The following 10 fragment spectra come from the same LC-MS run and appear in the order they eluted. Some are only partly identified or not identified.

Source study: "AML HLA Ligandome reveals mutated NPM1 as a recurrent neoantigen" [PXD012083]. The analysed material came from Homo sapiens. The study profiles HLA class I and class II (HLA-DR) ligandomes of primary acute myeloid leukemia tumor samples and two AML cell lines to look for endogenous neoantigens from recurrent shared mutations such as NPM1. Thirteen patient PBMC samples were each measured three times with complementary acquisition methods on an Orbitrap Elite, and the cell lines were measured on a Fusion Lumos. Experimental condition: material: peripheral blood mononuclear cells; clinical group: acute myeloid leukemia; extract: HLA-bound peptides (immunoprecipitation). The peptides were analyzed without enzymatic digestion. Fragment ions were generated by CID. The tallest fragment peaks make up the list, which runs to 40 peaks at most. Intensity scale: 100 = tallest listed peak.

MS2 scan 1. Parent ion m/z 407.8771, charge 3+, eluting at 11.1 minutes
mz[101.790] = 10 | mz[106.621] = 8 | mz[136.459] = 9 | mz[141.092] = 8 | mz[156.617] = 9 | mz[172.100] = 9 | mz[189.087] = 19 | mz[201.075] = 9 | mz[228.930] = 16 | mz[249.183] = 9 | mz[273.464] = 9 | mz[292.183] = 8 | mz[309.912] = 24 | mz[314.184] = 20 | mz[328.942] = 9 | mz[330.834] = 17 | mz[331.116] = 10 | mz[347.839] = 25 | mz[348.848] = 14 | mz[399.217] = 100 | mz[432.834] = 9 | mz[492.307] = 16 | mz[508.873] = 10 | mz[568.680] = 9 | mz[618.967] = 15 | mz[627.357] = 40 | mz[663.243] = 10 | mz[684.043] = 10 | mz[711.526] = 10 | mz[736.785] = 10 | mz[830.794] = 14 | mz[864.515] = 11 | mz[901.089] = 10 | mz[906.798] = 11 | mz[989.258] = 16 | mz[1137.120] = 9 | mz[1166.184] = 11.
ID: no reliable match

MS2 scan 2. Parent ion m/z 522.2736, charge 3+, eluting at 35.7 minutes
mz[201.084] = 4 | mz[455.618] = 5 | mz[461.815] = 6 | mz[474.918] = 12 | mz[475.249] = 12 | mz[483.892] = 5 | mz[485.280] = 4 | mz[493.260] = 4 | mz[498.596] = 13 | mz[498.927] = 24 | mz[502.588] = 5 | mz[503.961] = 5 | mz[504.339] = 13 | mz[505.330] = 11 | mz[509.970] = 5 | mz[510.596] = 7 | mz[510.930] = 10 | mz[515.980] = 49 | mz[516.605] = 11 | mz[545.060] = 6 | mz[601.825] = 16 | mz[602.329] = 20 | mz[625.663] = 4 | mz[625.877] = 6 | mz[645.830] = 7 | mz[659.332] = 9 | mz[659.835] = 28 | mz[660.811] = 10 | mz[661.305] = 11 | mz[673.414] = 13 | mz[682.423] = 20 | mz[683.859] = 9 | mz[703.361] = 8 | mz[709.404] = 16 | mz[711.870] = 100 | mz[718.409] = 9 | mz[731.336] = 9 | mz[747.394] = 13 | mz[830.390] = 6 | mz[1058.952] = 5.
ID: no reliable match

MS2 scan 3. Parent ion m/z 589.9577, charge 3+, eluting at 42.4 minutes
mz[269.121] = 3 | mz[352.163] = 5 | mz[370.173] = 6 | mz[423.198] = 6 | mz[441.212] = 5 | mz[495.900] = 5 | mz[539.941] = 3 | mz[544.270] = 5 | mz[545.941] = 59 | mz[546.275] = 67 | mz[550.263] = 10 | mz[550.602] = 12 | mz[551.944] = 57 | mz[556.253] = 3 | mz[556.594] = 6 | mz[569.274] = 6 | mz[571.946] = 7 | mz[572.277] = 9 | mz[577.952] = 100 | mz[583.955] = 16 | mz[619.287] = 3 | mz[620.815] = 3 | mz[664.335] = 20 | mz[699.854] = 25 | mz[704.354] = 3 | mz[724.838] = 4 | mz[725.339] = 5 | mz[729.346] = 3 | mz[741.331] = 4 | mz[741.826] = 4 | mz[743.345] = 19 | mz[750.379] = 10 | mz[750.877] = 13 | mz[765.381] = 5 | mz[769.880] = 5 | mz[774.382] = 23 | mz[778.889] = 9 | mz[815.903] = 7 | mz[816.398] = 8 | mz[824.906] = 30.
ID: GGPGTASRPSSSRSYVTT
Posterior probability: 90%
Explained peaks:
y11++	620.815
y12++	664.335
y13++	699.854
y14++	750.379
y15++	778.889
y16+++	551.944
b5	370.173
b6	441.212
b16++	774.382
b17++	824.906
y15-H2O++	769.880
b5-H2O	352.163
b6-H2O	423.198
b16-H2O++	765.381
b17-H2O++	815.903
b17-NH3++	816.398
parent-H2O+++	583.955
y14++ isotope	750.877

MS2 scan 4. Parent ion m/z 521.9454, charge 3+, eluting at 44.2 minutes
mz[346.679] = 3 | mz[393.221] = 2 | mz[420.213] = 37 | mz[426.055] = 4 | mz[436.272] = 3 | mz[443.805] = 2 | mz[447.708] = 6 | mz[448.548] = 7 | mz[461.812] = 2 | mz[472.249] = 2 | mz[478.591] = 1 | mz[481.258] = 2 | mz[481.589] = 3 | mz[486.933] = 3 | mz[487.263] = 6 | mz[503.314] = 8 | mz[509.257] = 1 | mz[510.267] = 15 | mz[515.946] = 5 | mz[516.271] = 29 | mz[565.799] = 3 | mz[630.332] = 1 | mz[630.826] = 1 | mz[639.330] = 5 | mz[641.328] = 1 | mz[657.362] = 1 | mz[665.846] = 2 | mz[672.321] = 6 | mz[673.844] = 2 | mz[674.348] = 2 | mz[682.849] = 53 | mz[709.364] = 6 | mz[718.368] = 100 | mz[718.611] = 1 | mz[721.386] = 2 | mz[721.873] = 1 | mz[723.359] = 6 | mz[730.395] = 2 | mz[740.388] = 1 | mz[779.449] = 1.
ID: KASFLRAQERAAES
Posterior probability: 90%
Explained peaks:
y9++	509.257
y10++	565.799
y11++	639.330
y12++	682.849
y13++	718.368
y11-H2O++	630.332
y11-NH3++	630.826
y12-H2O++	673.844
y13-H2O++	709.364
b13-NH3++	721.386
parent-H2O+++	515.946
parent-NH3+++	516.271
y12-H2O++ isotope	674.348

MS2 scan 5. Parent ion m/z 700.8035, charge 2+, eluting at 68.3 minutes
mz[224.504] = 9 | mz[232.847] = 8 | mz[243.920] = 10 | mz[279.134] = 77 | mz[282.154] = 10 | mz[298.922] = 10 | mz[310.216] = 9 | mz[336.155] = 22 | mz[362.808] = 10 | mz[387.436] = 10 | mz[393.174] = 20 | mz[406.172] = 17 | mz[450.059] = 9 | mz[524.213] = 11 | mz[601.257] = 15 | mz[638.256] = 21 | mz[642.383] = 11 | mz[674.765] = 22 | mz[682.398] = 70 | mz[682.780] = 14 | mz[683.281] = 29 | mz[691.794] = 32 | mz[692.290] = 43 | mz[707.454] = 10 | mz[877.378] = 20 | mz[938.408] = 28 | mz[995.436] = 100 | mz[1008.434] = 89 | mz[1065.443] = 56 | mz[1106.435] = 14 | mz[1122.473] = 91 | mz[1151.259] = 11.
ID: no reliable match
Part of the spectrum fits: SGNFGGSRNMGGPY/2 at m/z 700.80, with y2 279.134, y3 336.155, y4 393.174, b4 406.172, y6 638.256, y10 995.436, b10 1008.434, b12 1122.473

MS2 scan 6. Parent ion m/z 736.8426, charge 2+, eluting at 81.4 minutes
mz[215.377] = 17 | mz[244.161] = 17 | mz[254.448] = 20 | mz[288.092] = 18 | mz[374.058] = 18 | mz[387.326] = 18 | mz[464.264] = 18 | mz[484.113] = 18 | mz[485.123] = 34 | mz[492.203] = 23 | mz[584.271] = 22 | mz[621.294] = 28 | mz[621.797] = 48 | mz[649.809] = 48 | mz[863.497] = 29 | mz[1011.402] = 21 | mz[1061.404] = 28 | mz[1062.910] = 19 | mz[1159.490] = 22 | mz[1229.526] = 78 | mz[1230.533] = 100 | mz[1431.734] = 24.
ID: none found

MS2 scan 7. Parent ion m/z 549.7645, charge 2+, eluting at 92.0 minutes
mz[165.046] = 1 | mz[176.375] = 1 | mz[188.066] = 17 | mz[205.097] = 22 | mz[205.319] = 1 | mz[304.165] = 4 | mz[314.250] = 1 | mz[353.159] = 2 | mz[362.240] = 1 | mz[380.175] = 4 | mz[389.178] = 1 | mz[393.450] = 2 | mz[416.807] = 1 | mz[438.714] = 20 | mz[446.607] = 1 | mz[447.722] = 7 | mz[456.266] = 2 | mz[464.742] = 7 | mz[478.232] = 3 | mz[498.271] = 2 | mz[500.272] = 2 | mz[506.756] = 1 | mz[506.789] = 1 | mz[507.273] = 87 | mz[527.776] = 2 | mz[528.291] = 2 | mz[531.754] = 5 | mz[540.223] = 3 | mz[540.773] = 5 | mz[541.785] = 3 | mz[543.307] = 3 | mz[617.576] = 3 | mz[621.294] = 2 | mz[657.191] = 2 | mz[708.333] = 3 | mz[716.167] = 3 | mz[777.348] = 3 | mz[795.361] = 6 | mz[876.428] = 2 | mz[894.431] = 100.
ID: RTFSESSVW
Posterior probability: 80%
Explained peaks:
y1	205.097
y2	304.165
y4	478.232
b5	621.294
b6	708.333
b7	795.361
b8	894.431
b8++	447.722
b7-H2O	777.348
b7-H2O++	389.178
b8-H2O	876.428
b8-H2O++	438.714

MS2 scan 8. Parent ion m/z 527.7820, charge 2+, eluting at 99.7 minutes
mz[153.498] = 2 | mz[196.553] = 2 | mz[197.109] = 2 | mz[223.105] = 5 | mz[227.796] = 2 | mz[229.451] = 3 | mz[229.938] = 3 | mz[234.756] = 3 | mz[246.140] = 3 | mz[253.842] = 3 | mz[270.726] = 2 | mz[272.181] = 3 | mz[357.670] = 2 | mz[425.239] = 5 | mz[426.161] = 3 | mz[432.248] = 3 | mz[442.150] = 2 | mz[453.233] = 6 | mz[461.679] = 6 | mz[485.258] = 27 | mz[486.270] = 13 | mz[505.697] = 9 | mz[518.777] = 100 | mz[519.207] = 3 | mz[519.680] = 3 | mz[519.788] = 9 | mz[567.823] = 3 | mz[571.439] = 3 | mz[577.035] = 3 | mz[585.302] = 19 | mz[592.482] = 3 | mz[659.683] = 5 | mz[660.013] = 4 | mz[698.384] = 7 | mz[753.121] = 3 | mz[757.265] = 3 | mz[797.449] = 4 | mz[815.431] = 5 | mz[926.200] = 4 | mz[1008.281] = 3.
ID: QEVIKAYGF
Posterior probability: 90%
Explained peaks:
y2	223.105
y5	585.302
y6	698.384
y7	797.449
b4-NH3	453.233
b7-NH3	815.431
parent-H2O++	518.777

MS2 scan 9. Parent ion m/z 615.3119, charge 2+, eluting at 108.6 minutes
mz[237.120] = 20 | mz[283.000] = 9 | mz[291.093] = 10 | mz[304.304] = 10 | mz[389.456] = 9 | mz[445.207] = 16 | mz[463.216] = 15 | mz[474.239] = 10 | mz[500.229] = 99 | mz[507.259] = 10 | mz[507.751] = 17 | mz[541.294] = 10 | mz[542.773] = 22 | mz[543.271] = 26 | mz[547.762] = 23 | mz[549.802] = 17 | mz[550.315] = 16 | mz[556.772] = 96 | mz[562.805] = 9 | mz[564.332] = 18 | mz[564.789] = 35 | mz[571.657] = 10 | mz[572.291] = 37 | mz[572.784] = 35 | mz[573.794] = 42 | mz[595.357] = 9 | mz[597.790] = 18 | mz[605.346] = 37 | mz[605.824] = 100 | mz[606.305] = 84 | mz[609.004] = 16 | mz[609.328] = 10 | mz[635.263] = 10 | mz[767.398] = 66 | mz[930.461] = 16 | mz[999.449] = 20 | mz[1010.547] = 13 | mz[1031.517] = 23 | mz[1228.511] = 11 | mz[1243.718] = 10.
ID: TPTYGDLNHLV
Posterior probability: 99%
Explained peaks:
y5	595.357
y7	767.398
y8	930.461
y9	1031.517
y10++	564.789
b4	463.216
b6	635.263
b9	999.449
b9++	500.229
b10++	556.772
y9-H2O++	507.259
y9-NH3++	507.751
b4-H2O	445.207
b10-H2O++	547.762
parent-H2O++	606.305

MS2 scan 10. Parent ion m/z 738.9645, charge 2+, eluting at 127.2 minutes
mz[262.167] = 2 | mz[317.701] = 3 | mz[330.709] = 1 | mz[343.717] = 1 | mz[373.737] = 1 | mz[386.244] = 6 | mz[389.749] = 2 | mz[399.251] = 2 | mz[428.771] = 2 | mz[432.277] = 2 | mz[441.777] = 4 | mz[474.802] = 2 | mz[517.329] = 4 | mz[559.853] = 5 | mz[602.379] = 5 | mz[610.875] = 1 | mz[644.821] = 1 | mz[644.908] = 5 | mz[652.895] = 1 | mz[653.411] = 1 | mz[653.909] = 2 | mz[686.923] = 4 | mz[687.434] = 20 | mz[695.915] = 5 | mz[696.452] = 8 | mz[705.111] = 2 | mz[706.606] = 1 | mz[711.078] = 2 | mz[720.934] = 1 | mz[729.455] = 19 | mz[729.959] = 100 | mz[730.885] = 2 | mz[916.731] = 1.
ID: no confident match